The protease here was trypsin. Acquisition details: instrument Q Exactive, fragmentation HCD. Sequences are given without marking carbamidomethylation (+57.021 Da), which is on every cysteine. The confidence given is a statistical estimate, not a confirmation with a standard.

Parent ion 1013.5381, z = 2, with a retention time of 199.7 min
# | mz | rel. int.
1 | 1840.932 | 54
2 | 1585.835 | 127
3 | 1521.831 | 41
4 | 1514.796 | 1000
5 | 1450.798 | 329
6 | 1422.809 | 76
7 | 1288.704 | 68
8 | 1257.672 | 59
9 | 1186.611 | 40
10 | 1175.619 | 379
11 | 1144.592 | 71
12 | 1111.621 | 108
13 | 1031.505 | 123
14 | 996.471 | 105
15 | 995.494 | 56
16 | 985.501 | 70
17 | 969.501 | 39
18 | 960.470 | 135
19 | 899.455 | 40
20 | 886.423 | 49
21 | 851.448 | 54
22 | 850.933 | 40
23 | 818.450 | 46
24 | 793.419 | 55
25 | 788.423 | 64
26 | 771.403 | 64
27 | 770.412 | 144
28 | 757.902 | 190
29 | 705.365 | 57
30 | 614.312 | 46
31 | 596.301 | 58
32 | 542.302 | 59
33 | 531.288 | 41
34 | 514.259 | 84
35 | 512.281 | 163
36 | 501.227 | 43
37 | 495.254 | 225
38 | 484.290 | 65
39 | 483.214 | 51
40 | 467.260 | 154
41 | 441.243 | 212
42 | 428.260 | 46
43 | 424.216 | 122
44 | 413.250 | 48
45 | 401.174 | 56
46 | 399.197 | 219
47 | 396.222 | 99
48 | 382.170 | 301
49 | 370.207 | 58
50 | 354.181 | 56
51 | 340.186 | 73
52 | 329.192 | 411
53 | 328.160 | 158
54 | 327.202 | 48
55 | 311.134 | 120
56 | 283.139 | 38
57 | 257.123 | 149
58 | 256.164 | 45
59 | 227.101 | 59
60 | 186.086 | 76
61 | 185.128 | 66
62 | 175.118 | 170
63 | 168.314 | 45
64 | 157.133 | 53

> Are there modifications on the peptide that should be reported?
Yes. Reportable: oxidation on M12.

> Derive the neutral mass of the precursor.
A neutral mass of 2025.062 Da follows from (m/z − 1.00728) × 2.

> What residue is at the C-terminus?
That is arginine (R).

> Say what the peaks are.
y1 (175.12), y3 (329.19), y4 (428.26), y5 (542.30), y6 (705.37), y7 (818.45), y10 (1175.62), y11 (1288.70), y13 (1514.80), y13²⁺ (757.90), y14 (1585.84), y14²⁺ (793.42), b2 (185.13), b3 (256.16), b4 (370.21), b5 (441.24), b6 (512.28), y10-CH4SO (1111.62), y13-CH4SO (1450.80), y14-CH4SO (1521.83), y18-NH3²⁺ (969.50), b5-NH3 (424.22), b6-NH3 (495.25), a2 (157.13), a5 (413.25), AN internal (186.09), PE internal (227.10), ANA internal (257.12), ANAA internal (328.16), PEL internal (340.19)

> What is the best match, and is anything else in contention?
AIANAAPELPLM(ox)LYNVPGR - 99%

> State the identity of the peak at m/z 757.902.
The peak at m/z 757.902 is y13²⁺: the last 13 residues (PELPLMLYNVPGR), charge 2+.

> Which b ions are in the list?
b2, b3, b4, b5 and b6.

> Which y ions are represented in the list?
y1, y3, y4, y5, y6, y7, y10, y11, y13 and y14.